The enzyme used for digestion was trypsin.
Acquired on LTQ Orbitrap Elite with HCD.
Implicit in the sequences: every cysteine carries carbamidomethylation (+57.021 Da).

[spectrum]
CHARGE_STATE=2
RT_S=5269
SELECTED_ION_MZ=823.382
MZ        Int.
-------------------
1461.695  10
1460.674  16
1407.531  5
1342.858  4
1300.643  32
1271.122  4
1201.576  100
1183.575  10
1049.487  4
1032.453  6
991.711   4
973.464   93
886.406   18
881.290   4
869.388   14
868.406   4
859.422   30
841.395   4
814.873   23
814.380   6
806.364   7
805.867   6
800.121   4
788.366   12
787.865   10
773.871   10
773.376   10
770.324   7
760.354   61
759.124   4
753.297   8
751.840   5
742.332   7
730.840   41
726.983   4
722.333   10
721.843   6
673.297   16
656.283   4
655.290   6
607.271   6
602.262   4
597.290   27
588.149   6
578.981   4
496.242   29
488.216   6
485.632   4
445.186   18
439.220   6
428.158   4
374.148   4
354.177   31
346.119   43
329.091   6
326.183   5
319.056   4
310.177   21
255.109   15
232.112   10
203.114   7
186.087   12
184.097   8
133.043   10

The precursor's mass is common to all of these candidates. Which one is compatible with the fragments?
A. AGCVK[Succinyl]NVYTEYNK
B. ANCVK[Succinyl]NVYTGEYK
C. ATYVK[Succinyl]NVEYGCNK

Choose B, ANCVK[Succinyl]NVYTGEYK.

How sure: 0.99
Fragment annotation: 133.043 imm C(cam) | 186.087 b2 | 310.177 y2 | 329.091 b3-17 | 346.119 b3 | 374.148 NCV internal | 428.158 b4-17 | 439.220 y3 | 445.186 b4 | 488.216 CVK[Succinyl] internal | 496.242 y4 | 597.290 y5 | 602.262 NCVK[Succinyl] internal | 655.290 b5-18 | 673.297 b5 | 721.843 y11-18^2 | 722.333 y11-17^2 | 730.840 y11^2 | 760.354 y6 | 770.324 b6-17 | 787.865 y12^2 | 788.366 y12^2 13C | 814.380 precursor-18^2 | 814.873 precursor-17^2 | 859.422 y7 | 868.406 b7-18 | 869.388 b7-17 | 886.406 b7 | 973.464 y8 | 1032.453 b8-17 | 1183.575 y9-18 | 1201.576 y9 | 1300.643 y10 | 1460.674 y11